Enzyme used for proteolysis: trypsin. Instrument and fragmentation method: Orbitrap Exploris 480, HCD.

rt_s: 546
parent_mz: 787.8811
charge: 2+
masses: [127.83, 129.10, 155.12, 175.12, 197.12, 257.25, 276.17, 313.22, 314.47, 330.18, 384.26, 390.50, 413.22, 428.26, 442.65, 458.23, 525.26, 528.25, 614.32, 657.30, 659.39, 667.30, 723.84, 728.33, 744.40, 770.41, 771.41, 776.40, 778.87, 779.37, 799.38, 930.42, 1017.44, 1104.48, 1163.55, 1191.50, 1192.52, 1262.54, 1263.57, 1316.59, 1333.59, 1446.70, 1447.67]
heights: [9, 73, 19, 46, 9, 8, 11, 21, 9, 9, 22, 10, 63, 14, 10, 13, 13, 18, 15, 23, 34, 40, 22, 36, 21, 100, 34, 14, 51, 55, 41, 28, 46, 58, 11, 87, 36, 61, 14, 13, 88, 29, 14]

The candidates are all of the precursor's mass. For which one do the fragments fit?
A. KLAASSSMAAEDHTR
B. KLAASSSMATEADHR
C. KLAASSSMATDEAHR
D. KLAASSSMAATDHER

A, peptide KLAASSSMAAEDHTR.

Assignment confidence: very strong, 99%
Fragment annotation: y13+ (1333.59) | y11+ (1191.50) | y3+ (413.22) | y12+ (1262.54) | y10+ (1104.48) | precursor-NH3++ (779.37) | precursor-H2O++ (778.87) | y9+ (1017.44) | y1+ (175.12) | y7+ (799.38) | y13++ (667.30) | y6+ (728.33) | y8+ (930.42) | y5+ (657.30) | b4+ (384.26) | y14++ (723.84) | b3+ (313.22) | y4+ (528.25) | b8+ (776.40) | y2+ (276.17)